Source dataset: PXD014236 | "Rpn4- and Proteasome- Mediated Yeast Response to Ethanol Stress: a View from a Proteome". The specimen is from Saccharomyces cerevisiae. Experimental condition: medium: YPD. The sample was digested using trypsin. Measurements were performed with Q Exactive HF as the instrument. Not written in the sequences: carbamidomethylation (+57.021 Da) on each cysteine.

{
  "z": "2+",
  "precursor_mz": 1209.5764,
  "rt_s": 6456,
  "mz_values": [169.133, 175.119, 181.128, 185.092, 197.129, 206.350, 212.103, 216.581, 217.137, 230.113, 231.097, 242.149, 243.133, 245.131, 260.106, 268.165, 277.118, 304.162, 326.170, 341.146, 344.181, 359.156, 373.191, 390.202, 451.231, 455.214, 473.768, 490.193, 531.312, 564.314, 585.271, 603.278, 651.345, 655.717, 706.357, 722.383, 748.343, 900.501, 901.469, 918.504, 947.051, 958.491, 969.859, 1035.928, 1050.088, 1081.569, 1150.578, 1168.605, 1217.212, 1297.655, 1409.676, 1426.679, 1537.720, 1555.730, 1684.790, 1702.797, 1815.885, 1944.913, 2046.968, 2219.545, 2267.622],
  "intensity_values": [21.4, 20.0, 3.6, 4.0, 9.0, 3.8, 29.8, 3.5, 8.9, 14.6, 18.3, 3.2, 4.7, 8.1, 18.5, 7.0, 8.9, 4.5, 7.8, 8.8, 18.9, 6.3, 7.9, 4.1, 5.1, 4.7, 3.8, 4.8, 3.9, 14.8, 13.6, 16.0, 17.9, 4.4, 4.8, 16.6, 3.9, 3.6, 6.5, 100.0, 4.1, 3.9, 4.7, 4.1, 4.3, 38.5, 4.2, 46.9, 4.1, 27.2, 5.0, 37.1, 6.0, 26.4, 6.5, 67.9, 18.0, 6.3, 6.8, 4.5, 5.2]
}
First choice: LMQTEIFEEESYPVASLFER
Reliability: 99%
PTMs: none; Calculated monoisotopic mass: 2417.1461 Da; Precursor mass error: -3.2 ppm; Explained intensity: 89%; Bond coverage: 17 of 19; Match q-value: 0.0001; Taxon: Saccharomyces cerevisiae; Residues the ladder does not order: L1-M2, P13-V14
Annotated peaks: 175.119 [y1] | 304.162 [y2] | 451.231 [y3] | 564.314 [y4] | 651.345 [y5] | 722.383 [y6] | 918.504 [y8] | 1081.569 [y9] | 1168.605 [y10] | 1297.655 [y11] | 1426.679 [y12] | 1555.730 [y13] | 1702.797 [y14] | 1815.885 [y15] | 1944.913 [y16] | 245.131 [b2] | 373.191 [b3] | 603.278 [b5] | 900.501 [y8-18] | 901.469 [y8-17] | 1150.578 [y10-18] | 1409.676 [y12-17] | 1537.720 [y13-18] | 1684.790 [y14-18] | 585.271 [b5-18] | 217.137 [a2] | 169.133 [int(PV-28)] | 197.129 [int(PV)] | 212.103 [int(QT-18)] | 230.113 [int(QT)] | 231.097 [int(TE)] | 243.133 [int(EI)] | 260.106 [int(MQ)] | 268.165 [int(PVA)] | 277.118 [int(FE)] | 326.170 [int(TEI-18)] | 341.146 [int(QTE-18)] | 344.181 [int(TEI)] | 359.156 [int(QTE)] | 390.202 [int(EIF)] | 490.193 [int(MQTE)]